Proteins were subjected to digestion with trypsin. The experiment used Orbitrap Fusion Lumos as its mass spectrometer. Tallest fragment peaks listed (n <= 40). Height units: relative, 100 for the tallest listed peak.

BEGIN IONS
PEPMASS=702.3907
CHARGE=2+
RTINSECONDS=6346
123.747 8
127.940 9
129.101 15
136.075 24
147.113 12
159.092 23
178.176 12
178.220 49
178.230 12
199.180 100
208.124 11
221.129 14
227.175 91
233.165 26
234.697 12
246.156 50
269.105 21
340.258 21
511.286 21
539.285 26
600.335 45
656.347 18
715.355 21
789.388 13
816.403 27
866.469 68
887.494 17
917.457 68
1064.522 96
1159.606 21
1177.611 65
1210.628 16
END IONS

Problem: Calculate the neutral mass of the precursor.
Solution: Take the m/z, subtract 1.00728, multiply what remains by 2, and you get 1402.767 Da.

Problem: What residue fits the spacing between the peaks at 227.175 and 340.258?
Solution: It works out to 113.083, which fits leucine or isoleucine (L/I) (residue mass 113.084).

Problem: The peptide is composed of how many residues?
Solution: Number of residues: 13.

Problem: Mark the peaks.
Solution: y1 +K at 147.113 | y6 at 600.335 | y7 +D at 715.355 | y8 +T at 816.403 | y9 +T at 917.457 | y10 +F at 1064.522 | y11 +L at 1177.611 | b2 +IL at 227.175 | b3 +L at 340.258 | y1-H2O at 129.101 | y11-H2O at 1159.606 | a2 at 199.180

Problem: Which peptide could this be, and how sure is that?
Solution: {"ILLFTTDGPEGLK": "99%"}

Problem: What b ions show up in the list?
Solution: b2 and b3.

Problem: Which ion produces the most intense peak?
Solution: mz=199.180; ion=a2; description=the first 2 residues (IL), charge 1+, minus CO

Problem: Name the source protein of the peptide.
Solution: Beta-galactosidase-1-like protein (GLB1L, Q6UWU2), residues 213 to 225.

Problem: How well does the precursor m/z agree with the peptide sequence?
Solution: The theoretical value, m/z 702.3927, yields a relative error of -2.8 ppm.